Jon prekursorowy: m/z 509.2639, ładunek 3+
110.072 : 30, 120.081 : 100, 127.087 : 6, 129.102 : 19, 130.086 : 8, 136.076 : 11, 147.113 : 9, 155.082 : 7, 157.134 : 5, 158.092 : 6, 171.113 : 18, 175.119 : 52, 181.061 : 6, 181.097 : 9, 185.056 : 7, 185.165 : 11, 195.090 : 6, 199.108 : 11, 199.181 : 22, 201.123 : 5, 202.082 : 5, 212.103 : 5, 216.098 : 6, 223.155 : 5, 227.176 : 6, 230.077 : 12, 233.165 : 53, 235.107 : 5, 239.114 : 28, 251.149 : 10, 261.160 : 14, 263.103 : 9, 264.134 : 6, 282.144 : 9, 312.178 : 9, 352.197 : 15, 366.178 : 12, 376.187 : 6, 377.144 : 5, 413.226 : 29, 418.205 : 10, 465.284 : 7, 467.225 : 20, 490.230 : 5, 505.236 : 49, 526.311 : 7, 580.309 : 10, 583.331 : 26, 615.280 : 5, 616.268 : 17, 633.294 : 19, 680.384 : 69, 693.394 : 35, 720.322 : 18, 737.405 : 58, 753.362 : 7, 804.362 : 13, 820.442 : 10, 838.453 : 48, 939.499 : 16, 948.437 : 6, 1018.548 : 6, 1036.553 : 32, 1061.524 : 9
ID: LFDNPTTGPGITHR
ID confidence: confident
Next best: -
Modifications: none | Elemental formula: C67H104N20O21 | Theoretical neutral mass: 1524.7685 Da | Mass error: +0.9 ppm | Cleavages seen: 12 of 13
Matched peaks: 175.119 (y1), 312.178 (y2), 413.226 (y3), 526.311 (y4), 583.331 (y5), 680.384 (y6), 737.405 (y7), 838.453 (y8), 939.499 (y9), 1036.553 (y10), 261.160 (b2), 376.187 (b3), 490.230 (b4), 158.092 (y1-NH3), 820.442 (y8-H2O), 1018.548 (y10-H2O), 233.165 (a2), 127.087 (int GP-CO), 155.082 (int GP), 171.113 (int GI), 181.097 (int PT-H2O), 199.108 (int PT), 202.082 (int DN-CO), 212.103 (int NP), 230.077 (int DN), 235.107 (int FD-CO), 239.114 (int TH), 263.103 (int FD), 352.197 (int ITH), 377.144 (int FDN), 110.072 (imm(H)), 120.081 (imm(F))

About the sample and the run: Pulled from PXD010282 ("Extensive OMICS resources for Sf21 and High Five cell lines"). The study's record names Spodoptera frugiperda and Trichoplusia ni. The sample: strain: Sf21; material: cells; extract: tryptic peptides, high pH reversed-phase prefractionated; method: MaxQuant Andromeda peak list, HCD FTMS. The digest was prepared with trypsin. Peaks come from MaxQuant's processed lists, in which most multiply charged fragments are given as 1+.